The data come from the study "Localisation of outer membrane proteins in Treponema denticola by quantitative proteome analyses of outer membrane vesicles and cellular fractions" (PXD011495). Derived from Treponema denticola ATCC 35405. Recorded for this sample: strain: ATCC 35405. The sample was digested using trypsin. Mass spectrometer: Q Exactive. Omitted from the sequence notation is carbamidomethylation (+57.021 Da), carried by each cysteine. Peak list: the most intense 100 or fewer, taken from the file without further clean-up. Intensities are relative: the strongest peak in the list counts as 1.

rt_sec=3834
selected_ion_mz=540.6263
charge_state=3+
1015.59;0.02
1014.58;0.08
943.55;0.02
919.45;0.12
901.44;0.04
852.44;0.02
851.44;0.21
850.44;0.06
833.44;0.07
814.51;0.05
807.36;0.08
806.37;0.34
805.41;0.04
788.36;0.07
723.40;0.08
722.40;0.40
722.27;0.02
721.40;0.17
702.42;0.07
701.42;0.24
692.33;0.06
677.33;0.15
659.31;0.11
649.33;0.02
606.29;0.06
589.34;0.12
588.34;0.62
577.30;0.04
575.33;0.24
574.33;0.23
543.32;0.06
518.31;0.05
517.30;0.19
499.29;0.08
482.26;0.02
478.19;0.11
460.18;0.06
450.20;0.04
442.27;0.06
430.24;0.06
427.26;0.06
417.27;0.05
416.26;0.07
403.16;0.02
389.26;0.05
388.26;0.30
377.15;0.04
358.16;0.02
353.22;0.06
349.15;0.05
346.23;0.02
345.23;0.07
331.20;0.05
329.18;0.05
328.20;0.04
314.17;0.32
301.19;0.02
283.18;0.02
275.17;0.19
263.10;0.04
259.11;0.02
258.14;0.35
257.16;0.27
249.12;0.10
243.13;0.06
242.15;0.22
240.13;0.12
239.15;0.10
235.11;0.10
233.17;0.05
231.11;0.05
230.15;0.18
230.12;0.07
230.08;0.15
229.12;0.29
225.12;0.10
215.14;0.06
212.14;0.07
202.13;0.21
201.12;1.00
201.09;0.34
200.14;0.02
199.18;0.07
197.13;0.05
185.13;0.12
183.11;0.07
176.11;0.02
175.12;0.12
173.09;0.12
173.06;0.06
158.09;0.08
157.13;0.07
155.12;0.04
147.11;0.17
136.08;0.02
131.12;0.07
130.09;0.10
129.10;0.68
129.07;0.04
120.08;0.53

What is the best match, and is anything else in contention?
  GGDFTKAEIIAELQK	secure

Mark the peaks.
147.11 → y1
275.17 → y2
388.26 → y3
517.30 → y4
588.34 → y5
701.42 → y6
814.51 → y7
943.55 → y8
1014.58 → y9
230.08 → b3
377.15 → b4
478.19 → b5
606.29 → b6
677.33 → b7
806.37 → b8
919.45 → b9
129.10 → y1-H2O
130.09 → y1-NH3
257.16 → y2-H2O
258.14 → y2-NH3
499.29 → y4-H2O
460.18 → b5-H2O
659.31 → b7-H2O
788.36 → b8-H2O
901.44 → b9-H2O
349.15 → a4
450.20 → a5
649.33 → a7
283.18 → internal TKA-H2O
301.19 → internal TKA
314.17 → internal AEI
329.18 → internal KAE
427.26 → internal AEII
442.27 → internal KAEI
120.08 → immonium F
389.26 → y3 iso1
589.34 → y5 iso1
702.42 → y6 iso1

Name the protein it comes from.
Outer membrane hemin-binding protein A (TDE_2056, Q73L10), residues 262 to 276.

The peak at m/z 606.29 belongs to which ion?
m/z: 606.29 | Ion: b6 | Description: the first 6 residues (GGDFTK), charge 1+